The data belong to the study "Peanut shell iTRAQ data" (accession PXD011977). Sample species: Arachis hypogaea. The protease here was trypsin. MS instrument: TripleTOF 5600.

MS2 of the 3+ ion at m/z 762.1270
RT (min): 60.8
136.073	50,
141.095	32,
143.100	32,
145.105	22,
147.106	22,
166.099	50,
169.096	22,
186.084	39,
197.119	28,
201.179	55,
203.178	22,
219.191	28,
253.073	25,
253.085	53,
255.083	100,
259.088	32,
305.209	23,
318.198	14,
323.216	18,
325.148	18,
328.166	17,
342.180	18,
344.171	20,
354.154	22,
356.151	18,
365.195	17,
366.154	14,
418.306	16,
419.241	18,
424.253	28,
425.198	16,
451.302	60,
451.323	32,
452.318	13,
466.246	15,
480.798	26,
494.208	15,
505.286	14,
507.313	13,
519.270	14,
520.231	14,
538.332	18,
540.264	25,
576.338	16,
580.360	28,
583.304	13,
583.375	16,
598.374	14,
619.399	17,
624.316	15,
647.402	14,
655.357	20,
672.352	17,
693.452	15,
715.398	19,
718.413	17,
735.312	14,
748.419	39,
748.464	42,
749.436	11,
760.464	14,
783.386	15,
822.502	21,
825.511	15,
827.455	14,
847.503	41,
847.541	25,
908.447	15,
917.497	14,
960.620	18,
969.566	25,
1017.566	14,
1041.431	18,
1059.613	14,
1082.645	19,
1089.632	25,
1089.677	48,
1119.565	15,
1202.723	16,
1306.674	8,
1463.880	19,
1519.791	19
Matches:
#1 (+304.21)-TTLQVIELIFELEK(+304.21), secure, 99%
Modifications: an iTRAQ 8-plex tag on the N-terminus and an iTRAQ 8-plex tag on K14
Calculated mass: 2283.3551 Da
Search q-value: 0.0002
Protein's organism: Arachis hypogaea
Precursor neutral mass: 2283.359 Da
Matched peaks:
y1	451.323
b2	507.313
y2	580.360
y7^2+	598.374
y3	693.452
b4	748.464
y10-NH3^2+	760.464
y4	822.502
b5	847.503
b6	960.620
y5	969.566
y6	1082.645
b7	1089.632
b8	1202.723